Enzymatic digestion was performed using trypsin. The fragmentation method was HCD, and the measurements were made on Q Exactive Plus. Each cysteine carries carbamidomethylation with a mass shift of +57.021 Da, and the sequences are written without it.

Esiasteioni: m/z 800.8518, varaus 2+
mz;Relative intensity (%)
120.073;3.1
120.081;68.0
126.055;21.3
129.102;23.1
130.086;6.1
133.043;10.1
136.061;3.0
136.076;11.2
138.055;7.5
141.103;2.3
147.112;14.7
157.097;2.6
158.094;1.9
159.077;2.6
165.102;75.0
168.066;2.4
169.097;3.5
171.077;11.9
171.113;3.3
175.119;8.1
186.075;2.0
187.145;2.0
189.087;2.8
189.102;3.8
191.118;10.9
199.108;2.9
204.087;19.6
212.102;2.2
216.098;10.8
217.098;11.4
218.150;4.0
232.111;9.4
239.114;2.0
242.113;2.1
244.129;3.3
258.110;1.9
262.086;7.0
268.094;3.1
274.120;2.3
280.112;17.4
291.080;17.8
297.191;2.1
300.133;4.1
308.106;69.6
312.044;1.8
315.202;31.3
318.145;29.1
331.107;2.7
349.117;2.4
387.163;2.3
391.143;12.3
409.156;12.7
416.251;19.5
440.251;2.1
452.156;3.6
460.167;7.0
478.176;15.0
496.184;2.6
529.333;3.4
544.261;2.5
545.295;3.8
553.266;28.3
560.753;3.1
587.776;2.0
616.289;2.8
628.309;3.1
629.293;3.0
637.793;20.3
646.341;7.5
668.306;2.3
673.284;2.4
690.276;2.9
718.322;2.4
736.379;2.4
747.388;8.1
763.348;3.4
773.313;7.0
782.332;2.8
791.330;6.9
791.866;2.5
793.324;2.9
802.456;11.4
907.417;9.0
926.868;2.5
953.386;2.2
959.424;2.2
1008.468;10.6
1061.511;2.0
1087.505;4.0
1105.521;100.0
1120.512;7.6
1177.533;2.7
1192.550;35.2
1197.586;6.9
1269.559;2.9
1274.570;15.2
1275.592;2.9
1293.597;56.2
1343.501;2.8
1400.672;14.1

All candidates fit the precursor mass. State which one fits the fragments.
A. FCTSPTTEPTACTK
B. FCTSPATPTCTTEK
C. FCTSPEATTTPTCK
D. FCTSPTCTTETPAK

Candidate D: FCTSPTCTTETPAK. Totals of matched b and y ions: 10 for A, 9 for B, 10 for C and 16 for D.

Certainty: confident
Peak annotations: 120.081 (immonium F); 129.102 (y1-H2O); 130.086 (y1-NH3); 133.043 (immonium C(cam)); 141.103 (internal PA-CO); 147.112 (y1); 169.097 (internal PA); 171.077 (internal TS-H2O); 171.113 (internal PT-CO); 189.087 (internal TS); 199.108 (internal PT); 218.150 (y2); 262.086 (internal CT); 280.112 (a2); 297.191 (y3-H2O); 308.106 (b2); 315.202 (y3); 331.107 (internal CTS-H2O); 349.117 (internal CTS); 391.143 (b3-H2O); 409.156 (b3); 416.251 (y4); 478.176 (b4-H2O); 496.184 (b4); 544.261 (y10-H2O++); 545.295 (y5); 553.266 (y10++); 587.776 (y11-H2O++); 646.341 (y6); 690.276 (internal PTCTTE); 747.388 (y7); 907.417 (y8); 1008.468 (y9); 1087.505 (y10-H2O); 1105.521 (y10); 1192.550 (y11); 1275.592 (y12-H2O); 1293.597 (y12)